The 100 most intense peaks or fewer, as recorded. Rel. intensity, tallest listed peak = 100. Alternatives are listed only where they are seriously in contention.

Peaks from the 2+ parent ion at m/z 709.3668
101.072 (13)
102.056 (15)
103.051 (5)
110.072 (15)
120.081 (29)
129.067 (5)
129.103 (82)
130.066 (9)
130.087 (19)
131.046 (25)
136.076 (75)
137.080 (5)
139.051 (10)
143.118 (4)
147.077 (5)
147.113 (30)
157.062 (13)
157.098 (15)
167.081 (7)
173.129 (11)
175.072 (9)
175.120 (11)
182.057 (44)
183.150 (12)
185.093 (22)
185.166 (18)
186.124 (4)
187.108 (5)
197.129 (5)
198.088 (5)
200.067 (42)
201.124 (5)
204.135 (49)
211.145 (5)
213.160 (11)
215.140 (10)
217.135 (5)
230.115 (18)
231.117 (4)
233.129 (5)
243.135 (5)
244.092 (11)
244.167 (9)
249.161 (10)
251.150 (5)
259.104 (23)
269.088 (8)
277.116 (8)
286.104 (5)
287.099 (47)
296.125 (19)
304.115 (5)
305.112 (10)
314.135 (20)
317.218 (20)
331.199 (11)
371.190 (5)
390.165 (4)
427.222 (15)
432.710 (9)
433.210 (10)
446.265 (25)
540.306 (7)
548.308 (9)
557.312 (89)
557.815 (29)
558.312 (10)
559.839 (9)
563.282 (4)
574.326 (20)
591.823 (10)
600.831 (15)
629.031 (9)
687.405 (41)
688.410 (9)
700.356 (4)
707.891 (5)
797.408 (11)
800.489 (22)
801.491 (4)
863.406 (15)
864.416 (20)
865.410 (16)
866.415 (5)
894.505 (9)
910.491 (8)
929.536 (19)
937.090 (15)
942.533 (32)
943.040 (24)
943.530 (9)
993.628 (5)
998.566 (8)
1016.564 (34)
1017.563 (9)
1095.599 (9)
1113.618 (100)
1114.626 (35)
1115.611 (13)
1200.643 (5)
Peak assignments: 1113.618 [y10]; 557.312 [y10^2]; 129.103 [y1-H2O]; 204.135 [y2]; 287.099 [b3-H2O]; 200.067 [b2-H2O]; 687.405 [y6]; 1114.626 [y10 M+1]; 1016.564 [y9]; 147.113 [y1]; 557.815 [y10^2 M+1]; 446.265 [y4]; 131.046 [b1]; 800.489 [y7]; 185.093 [internal SP]; 574.326 [y5]; 314.135 [internal PSE]; 317.218 [y3]; 130.087 [y1-NH3]; 296.125 [internal PSE-H2O]; 929.536 [y8]; 600.831 [y11^2]; 157.098 [internal SP-CO]; 427.222 [internal PSEI]; 102.056 [imm(E)]; 157.062 [internal SS-H2O]; 101.072 [imm(Q)]; 215.140 [internal EI-CO]; 305.112 [b3]; 591.823 [y11-H2O^2]; 558.312 [y10^2 M+2]; 548.308 [y10-H2O^2]; 1095.599 [y10-H2O]; 1017.563 [y9 M+1]; 175.072 [internal SS]; 688.410 [y6 M+1]; 998.566 [y9-H2O]; 277.116 [a3]; 540.306 [internal PSEIL]; 167.081 [internal SP-H2O]; 103.051 [a1]; 147.077 [internal SS-CO]; 187.108 [y2-NH3]; 1200.643 [y11]; 243.135 [internal EI]; 700.356 [precursor-H2O^2]; 186.124 [y2-H2O]; 801.491 [y7 M+1]
Suggested sequence: [Carbamyl]-SSSPSEILQELGK 0.99
Calculated mass: 1416.7096 Da
Mass error: +6.6 ppm
Explained intensity: 62%
Source protein: Glutaminase kidney isoform, mitochondrial (GLS, O94925)
Species: Homo sapiens
Order not fixed by the main ion series: none

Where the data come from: The material is from Homo sapiens. Conditions of this sample: material: cell line; strain: IGROV1. Fragmentation was done with HCD.